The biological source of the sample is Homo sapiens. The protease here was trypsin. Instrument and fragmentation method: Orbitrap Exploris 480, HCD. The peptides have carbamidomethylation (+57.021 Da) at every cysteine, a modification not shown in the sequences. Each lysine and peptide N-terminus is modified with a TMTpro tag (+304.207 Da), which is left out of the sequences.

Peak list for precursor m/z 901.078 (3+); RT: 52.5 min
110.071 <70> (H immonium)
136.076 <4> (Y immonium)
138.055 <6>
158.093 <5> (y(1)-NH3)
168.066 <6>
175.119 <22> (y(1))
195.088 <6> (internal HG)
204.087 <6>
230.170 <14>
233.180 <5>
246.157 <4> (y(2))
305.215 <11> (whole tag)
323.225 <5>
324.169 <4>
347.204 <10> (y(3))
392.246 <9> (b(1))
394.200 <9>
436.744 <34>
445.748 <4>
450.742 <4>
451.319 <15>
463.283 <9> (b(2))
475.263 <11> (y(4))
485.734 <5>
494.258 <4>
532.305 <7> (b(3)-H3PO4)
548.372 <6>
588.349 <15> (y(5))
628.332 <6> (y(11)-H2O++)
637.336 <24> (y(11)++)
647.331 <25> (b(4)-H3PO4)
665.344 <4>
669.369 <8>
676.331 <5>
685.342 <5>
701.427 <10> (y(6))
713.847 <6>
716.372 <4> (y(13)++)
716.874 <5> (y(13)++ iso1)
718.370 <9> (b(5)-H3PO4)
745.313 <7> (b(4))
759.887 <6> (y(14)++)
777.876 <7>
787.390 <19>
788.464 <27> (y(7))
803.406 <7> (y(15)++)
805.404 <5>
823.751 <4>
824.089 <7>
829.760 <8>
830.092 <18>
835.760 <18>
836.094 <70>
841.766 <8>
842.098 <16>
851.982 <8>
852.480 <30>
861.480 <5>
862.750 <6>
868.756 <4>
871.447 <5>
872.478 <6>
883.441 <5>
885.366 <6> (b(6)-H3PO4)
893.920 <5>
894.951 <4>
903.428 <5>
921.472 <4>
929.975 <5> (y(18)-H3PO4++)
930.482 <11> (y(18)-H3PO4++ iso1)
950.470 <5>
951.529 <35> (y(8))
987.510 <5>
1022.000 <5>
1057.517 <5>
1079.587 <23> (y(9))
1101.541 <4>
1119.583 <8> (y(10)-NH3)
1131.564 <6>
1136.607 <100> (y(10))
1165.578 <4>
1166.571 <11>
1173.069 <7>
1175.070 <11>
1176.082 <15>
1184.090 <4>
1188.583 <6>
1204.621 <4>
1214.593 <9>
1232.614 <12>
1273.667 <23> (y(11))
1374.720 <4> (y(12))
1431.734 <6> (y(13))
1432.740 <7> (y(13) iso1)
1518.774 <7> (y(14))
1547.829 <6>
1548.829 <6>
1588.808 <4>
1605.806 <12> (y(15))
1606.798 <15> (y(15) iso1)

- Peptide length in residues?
  It contains 22 residues.

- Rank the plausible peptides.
  - SAS[Phospho]DAS[Phospho]ISSGTHGQYSILQTAR | 90%
- SAS[Phospho]DASIS[Phospho]SGTHGQYSILQTAR | 5%

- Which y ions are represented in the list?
  y1, y2, y3, y4, y5, y6, y7, y8, y9, y10, y11, y12, y13, y14 and y15.